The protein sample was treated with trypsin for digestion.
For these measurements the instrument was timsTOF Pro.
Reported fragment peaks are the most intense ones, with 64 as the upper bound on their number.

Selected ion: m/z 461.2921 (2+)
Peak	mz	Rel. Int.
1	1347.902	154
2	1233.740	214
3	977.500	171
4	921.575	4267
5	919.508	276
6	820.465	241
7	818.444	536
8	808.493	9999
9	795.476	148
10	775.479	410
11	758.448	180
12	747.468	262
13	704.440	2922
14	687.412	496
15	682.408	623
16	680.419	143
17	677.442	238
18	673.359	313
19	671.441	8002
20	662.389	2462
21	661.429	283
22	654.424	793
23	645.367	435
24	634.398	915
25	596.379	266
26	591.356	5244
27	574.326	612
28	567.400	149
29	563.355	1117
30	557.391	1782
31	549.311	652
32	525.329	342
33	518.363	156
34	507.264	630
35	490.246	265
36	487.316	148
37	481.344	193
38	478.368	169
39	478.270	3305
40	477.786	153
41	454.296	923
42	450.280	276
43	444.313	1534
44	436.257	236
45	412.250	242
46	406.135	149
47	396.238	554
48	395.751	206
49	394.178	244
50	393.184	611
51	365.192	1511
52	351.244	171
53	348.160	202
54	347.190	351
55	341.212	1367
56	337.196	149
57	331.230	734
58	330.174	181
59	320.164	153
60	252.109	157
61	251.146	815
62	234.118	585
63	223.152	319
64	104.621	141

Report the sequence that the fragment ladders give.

A precursor at m/z 461.2921 with charge 2+ means a neutral mass of 920.570 Da.

y ions: C-terminus first, starting mass water plus a proton (19.018):
y ion 331.230: +312.212 = possibly R + R
y ion 444.313: +113.083 = L/I
y ion 557.391: +113.078 = L/I
y ion 671.441: +114.050 = N
y ion 808.493: +137.052 = H
How far from the last y ion to MH+? 113.08 = L/I

Start at 1.007 (a proton) and follow the b series from the N-terminus:
b2 251.146: +250.139 = maybe H + L/I; order not shown
b3 365.192: +114.046 = N
b4 478.270: +113.078 = L/I
b5 591.356: +113.086 = L/I
b6 704.440: +113.084 = L/I
b7 775.479: +71.039 = A
The last b ion falls 128.09 short of MH+ minus water, which corresponds to K

For the matched peptide, LHNILLAK, the calculated mass is 920.581 Da. Telling L from I takes more than these masses.

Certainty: high
Labelled peaks: {"a2+": 223.15, "b2+": 251.15, "y3+": 331.23, "a3+": 337.20, "int(NIL)": 341.21, "b3-NH3+": 348.16, "b3+": 365.19, "y7-NH3++": 396.24, "y4+": 444.31, "a4+": 450.28, "int(NILL)": 454.30, "b4+": 478.27, "y5+": 557.39, "b5-NH3+": 574.33, "b5+": 591.36, "y6-NH3+": 654.42, "y6+": 671.44, "b6-NH3+": 687.41, "b6+": 704.44, "b7-NH3+": 758.45, "b7+": 775.48, "y7+": 808.49, "p+": 921.58}